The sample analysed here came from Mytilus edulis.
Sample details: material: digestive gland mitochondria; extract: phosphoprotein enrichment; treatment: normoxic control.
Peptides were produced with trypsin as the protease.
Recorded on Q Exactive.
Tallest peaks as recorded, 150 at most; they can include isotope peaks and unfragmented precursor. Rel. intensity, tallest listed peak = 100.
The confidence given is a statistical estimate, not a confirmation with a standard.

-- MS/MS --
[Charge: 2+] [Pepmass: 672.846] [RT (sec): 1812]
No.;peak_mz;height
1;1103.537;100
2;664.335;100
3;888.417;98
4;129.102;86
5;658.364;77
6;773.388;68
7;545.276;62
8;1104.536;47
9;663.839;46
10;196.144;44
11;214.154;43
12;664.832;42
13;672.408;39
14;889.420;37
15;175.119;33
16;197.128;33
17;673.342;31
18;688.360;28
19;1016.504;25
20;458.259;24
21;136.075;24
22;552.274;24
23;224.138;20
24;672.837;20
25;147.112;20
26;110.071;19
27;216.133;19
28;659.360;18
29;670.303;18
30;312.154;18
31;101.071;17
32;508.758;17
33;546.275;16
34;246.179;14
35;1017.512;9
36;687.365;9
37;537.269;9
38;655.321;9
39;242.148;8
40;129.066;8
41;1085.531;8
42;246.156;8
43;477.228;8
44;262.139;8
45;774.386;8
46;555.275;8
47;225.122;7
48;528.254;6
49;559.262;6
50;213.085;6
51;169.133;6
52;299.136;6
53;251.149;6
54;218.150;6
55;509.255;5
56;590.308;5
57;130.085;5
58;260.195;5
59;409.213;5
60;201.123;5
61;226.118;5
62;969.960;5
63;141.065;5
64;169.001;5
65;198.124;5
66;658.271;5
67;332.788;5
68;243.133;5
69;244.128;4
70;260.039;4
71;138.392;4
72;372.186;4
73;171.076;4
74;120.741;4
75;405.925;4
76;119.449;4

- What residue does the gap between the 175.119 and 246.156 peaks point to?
  Gap of 71.037 observed, consistent with residue mass 71.037 for alanine (A).

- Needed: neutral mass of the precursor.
  (m/z − 1.00728) × 2 = 1343.677 Da.

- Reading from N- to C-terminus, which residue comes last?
  Arginine (R).

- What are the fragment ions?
  101.07,a1
175.12,y1
198.12,internal SK-H2O
201.12,internal LS
214.15,a2
216.13,internal SK
224.14,b2-H2O
225.12,b2-NH3
242.15,b2
244.13,internal KD
246.16,y2
312.15,b3-NH3
508.76,y9++
509.26,y9++ M+1
528.25,y5-NH3
545.28,y5
546.28,y5 M+1
552.27,y10++
555.28,b5-NH3
658.36,y6
663.84,precursor-H2O++
664.34,precursor-NH3++
664.83,precursor-NH3++ M+1
670.30,b6-NH3
773.39,y7
774.39,y7 M+1
888.42,y8
889.42,y8 M+1
1016.50,y9
1017.51,y9 M+1
1085.53,y10-H2O
1103.54,y10
1104.54,y10 M+1

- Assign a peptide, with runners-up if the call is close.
  QLSKDDIGNQAR - 0.99

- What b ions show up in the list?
  b2.

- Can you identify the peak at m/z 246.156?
  m/z 246.156, ion y2, the last 2 residues (AR), charge 1+.